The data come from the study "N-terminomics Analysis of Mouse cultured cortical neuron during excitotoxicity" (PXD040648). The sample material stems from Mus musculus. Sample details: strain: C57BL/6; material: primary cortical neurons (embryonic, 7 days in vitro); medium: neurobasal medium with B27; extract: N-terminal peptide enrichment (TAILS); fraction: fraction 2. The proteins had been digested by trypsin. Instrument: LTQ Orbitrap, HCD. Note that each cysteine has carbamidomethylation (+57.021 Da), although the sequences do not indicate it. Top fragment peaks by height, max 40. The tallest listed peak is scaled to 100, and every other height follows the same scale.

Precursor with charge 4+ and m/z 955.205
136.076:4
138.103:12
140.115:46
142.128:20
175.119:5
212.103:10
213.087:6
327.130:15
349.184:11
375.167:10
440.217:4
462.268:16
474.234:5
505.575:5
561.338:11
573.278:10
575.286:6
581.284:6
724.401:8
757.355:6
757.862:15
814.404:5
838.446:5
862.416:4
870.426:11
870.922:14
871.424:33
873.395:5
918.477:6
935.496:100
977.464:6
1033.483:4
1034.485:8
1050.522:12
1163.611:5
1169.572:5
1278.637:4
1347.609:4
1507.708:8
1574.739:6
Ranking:
* (+32.06)-HGGYQPSDEHK(+32.06)TDLNPDNLQGGDDLDPNYVLSSR [0.40]
Neutral mass: 3816.791 Da
Fragment assignments:
136.076:4 = imm. Y
138.103:12 = ?
140.115:46 = ?
142.128:20 = a1
175.119:5 = y1
212.103:10 = int(NP)
213.087:6 = int(PD)
327.130:15 = int(NPD)
349.184:11 = y3
375.167:10 = int(PNY)
440.217:4 = int(DLNP)
462.268:16 = y4
474.234:5 = int(PNYV)
505.575:5 = ?
561.338:11 = y5
573.278:10 = ?
575.286:6 = b5
581.284:6 = ?
724.401:8 = y6
757.355:6 = ?
757.862:15 = ?
814.404:5 = ?
838.446:5 = y7
862.416:4 = ?
870.426:11 = ?
870.922:14 = ?
871.424:33 = ?
873.395:5 = ?
918.477:6 = y8-NH3
935.496:100 = y8
977.464:6 = ?
1033.483:4 = ?
1034.485:8 = ?
1050.522:12 = y9
1163.611:5 = y10
1169.572:5 = ?
1278.637:4 = y11
1347.609:4 = ?
1507.708:8 = y14
1574.739:6 = ?